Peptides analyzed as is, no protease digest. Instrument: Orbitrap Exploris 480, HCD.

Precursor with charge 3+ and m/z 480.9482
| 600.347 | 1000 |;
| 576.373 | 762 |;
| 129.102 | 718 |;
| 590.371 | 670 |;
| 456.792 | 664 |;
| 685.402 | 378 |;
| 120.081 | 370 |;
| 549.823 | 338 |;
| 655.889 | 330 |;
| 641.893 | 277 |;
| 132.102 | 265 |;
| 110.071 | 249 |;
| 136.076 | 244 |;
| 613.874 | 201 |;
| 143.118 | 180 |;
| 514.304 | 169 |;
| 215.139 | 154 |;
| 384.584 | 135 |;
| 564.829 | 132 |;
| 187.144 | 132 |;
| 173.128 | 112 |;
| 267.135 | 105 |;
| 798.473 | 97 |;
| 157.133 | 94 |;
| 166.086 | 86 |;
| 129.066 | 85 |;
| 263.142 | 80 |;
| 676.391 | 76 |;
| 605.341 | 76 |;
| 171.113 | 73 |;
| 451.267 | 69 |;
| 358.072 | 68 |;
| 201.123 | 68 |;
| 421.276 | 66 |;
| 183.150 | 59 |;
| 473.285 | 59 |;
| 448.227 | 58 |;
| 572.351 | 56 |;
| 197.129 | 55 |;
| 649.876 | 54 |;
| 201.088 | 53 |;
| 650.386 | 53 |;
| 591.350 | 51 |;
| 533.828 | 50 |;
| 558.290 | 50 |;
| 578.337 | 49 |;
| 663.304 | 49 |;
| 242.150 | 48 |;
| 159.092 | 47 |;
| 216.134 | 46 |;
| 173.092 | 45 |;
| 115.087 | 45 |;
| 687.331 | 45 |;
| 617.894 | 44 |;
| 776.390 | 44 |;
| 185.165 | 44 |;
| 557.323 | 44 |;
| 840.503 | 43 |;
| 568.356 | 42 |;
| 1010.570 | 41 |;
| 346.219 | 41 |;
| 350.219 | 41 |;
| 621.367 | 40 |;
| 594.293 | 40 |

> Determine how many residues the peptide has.
Residue count: 14.

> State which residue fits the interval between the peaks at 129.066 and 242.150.
The residue mass of leucine or isoleucine (L/I) is 113.084, which matches the gap of 113.084.

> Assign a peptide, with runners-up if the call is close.
  AGLTADARIVINRA, probability 0.99

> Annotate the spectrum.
{"y4": 473.29, "y5": 572.35, "y7++": 421.28, "y8++": 456.79, "y9++": 514.30, "y10++": 549.82, "y11++": 600.35, "y13++": 685.40, "b2": 129.07, "b3": 242.15, "b13++": 676.39, "y9-NH3": 1010.57}

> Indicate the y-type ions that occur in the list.
y4, y5, y7, y8, y9, y10, y11 and y13.

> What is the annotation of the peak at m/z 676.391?
The ion at m/z 676.391 is b13++, corresponding to the first 13 residues (AGLTADARIVINR), charge 2+.

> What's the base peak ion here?
The ion at m/z 600.347 is y11++, corresponding to the last 11 residues (TADARIVINRA), charge 2+.

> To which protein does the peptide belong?
Proteasome subunit alpha type-7 (PSMA7, O14818, Homo sapiens), residues 74 to 87.